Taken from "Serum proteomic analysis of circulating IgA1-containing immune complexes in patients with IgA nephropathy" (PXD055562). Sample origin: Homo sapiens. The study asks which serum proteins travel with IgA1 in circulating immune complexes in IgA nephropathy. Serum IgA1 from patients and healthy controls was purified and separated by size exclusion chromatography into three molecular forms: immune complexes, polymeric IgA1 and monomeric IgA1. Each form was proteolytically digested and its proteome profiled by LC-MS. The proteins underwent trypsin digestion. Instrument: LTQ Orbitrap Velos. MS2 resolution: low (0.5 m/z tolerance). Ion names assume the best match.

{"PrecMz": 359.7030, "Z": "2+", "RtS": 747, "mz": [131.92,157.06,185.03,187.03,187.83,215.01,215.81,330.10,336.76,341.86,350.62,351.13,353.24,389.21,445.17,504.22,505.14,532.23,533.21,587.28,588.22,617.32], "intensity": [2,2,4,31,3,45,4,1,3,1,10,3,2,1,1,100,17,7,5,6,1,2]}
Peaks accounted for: none
Hits: not identified